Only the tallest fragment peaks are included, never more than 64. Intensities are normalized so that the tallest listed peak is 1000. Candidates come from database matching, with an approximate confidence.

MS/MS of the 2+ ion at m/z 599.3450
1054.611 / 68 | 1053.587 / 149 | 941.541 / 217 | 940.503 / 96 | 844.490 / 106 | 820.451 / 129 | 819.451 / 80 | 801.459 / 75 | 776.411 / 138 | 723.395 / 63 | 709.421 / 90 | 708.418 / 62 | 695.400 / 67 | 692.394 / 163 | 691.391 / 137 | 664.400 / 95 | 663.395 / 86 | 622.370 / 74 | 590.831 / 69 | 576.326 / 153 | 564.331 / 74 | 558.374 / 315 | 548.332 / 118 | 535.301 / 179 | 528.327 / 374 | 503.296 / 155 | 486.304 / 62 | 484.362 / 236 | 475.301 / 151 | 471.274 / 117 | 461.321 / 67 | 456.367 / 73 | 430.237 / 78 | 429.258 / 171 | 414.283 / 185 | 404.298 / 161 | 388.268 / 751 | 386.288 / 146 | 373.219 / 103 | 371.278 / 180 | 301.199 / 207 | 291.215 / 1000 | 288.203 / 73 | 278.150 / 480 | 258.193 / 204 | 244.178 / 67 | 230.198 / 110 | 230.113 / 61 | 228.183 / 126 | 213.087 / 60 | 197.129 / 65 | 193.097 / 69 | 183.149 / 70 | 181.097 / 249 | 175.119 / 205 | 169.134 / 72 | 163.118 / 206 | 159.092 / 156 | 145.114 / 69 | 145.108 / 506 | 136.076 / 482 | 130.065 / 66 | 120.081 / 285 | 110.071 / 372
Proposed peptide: [iTRAQ4plex]-LGNFFSPK[iTRAQ4plex]
Assignment confidence: very strong
Mods: an iTRAQ 4-plex tag on the N-terminus and an iTRAQ 4-plex tag on K8 | Calculated monoisotopic mass: 1196.6797 Da | Bond coverage: 6 of 7
Explained peaks:
ion	m/z
imm(F)	120.08
intact tag	145.11
a1	230.20
b1	258.19
y1	291.22
y2	388.27
b3	429.26
y3	475.30
a4	548.33
b4	576.33
parent-NH3^2	590.83
y4	622.37
a5	695.40
b5	723.40
y7	940.50

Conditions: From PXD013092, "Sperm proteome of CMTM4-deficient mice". Organism(s): Mus musculus. Recorded for this sample: material: sperm; itraq mix: Cmtm4 knockout and wild type. Protease for the digest: trypsin. The measurements were made on Q Exactive.